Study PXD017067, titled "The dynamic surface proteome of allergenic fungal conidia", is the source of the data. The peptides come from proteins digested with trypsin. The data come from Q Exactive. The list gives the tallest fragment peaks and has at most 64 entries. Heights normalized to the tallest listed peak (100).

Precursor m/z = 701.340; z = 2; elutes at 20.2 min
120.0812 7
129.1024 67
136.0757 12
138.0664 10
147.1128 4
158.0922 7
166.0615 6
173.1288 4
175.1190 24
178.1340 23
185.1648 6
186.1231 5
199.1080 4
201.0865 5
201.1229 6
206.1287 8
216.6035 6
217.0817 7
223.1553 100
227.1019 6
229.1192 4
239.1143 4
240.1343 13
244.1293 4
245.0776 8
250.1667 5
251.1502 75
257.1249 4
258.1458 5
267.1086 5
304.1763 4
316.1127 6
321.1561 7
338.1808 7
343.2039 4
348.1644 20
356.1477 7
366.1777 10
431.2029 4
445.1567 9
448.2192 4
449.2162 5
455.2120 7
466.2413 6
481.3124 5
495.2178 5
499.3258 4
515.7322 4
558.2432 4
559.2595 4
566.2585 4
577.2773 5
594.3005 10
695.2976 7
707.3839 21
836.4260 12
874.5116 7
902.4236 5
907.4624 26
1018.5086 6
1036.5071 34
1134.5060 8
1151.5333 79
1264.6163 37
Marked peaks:
136.0757,imm Y
158.0922,y1-NH3
175.1190,y1
201.0865,internal-EA
201.1229,internal-LD-CO
217.0817,internal-DE-CO
223.1553,a2
229.1192,internal-LD
245.0776,internal-DE
251.1502,b2
257.1249,internal-QQ
316.1127,internal-DEA
321.1561,y2-NH3
338.1808,y2
348.1644,b3-H2O
366.1777,b3
445.1567,internal-DEAE
449.2162,y3-NH3
466.2413,y3
495.2178,b4
566.2585,b5
577.2773,y4-NH3
594.3005,y4
695.2976,b6
707.3839,y5
836.4260,y6
907.4624,y7
1036.5071,y8
1134.5060,y9-NH3
1151.5333,y9
1264.6163,y10
First choice: HLDEAEIQQYR (high, 99%)
Backbone bonds with an ion: 10 of 10
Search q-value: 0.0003
Protein: Bli-3 protein (AA0117_g9998, A0A177D6B6)
Residues: 192-202
Precursor neutral mass: 1400.665 Da
Order taken from the database: none